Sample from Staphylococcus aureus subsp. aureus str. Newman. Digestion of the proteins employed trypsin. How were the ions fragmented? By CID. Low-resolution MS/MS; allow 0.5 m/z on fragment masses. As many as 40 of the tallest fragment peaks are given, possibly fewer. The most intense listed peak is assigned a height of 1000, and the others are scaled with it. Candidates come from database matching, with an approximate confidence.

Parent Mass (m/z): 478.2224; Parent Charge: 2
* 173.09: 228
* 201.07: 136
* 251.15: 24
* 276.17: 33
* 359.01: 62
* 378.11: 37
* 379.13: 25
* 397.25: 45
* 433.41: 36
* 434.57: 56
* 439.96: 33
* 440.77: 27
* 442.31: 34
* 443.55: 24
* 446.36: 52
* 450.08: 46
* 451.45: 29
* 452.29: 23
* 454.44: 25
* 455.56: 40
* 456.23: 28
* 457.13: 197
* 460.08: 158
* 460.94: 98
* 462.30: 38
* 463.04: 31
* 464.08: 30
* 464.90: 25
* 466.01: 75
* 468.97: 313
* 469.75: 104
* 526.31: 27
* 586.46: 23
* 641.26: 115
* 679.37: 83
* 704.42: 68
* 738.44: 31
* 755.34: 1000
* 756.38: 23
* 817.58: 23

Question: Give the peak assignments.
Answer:
y3: 397.25
y4: 526.31
y5: 641.26
y6: 755.34
b2: 201.07
a2: 173.09
p-H2O++: 468.97
y6 M+1: 756.38

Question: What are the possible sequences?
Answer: SLNDESYK (prob. 0.99)

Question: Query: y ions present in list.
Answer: y3, y4, y5 and y6.

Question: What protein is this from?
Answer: Glutamyl-aminopeptidase (NWMN_2354, A0A0H3KEZ7), residues 347 to 354.